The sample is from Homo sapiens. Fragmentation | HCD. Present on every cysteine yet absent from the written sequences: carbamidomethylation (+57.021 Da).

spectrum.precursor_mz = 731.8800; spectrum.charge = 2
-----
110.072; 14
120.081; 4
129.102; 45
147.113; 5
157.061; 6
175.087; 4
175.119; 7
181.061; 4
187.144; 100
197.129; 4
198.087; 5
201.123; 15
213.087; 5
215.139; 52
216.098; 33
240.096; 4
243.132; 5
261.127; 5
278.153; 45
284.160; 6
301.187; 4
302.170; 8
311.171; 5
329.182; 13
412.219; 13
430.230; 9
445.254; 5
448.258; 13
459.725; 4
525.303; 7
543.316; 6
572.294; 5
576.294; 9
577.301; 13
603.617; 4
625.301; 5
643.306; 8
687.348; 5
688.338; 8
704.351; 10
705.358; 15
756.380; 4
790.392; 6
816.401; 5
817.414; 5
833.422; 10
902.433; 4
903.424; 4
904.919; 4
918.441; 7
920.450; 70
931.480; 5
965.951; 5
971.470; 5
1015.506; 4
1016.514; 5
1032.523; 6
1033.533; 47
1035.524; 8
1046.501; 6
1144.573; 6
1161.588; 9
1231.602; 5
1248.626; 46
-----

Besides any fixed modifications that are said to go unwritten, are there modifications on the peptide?
Modifications to report: none.

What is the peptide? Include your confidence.
TLSQLSQQEGIKM
Estimated confidence: 0.99
Lower-ranked matches: none close

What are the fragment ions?
187.144 is a2, 920.450 is y8, 215.139 is b2, 1033.533 is y9, 1248.626 is y11, 278.153 is y2, 216.098 is int. SQ, 705.358 is y6, 201.123 is int. LS, 412.219 is b4-H2O, 577.301 is y5, 329.182 is int. LSQ, 448.258 is y4, 833.422 is y7, 430.230 is b4, 1161.588 is y10, 688.338 is y6-NH3, 302.170 is b3, 525.303 is b5-H2O, 543.316 is b5, 1144.573 is y10-NH3, 284.160 is b3-H2O, 311.171 is int. LSQ-H2O, 687.348 is y6-H2O, 261.127 is y2-NH3, 1231.602 is y11-NH3, 572.294 is y10-H2O(2+), 198.087 is int. SQ-H2O, 1016.514 is y9-NH3, 1015.506 is b9, 902.433 is y8-H2O, 903.424 is y8-NH3, 197.129 is b2-H2O

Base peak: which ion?
At m/z 187.144 the ion is a2, which denotes the first 2 residues (TL), charge 1+, minus CO.